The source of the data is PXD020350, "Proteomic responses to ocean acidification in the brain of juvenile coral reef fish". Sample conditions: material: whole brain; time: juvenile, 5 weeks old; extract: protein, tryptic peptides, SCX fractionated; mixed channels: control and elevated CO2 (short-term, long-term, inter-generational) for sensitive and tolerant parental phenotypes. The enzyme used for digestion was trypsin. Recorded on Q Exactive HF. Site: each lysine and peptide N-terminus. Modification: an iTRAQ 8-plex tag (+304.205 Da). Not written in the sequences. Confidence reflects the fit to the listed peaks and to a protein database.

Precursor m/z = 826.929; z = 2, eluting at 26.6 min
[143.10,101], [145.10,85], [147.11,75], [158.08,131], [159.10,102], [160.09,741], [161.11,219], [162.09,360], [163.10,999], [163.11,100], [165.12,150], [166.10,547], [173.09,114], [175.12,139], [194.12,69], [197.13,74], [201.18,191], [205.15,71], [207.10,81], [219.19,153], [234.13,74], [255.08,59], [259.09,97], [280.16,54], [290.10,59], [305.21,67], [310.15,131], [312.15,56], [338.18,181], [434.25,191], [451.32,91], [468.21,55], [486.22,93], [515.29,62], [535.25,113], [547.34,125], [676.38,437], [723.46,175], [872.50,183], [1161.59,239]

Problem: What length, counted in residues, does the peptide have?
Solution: Peptide length = 13 residues.

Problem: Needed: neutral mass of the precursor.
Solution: From (m/z − 1.00728) × 2 we get 1651.843 Da.

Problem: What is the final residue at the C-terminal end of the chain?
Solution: S (serine).

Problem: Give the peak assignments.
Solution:
207.10 → y2
434.25 → b1
547.34 → b2
676.38 → b3
872.50 → b5
1161.59 → b8
305.21 → whole tag

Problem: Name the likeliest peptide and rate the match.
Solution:
- EIEPVSSDITATS (99%)

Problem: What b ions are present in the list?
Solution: b1, b2, b3, b5 and b8.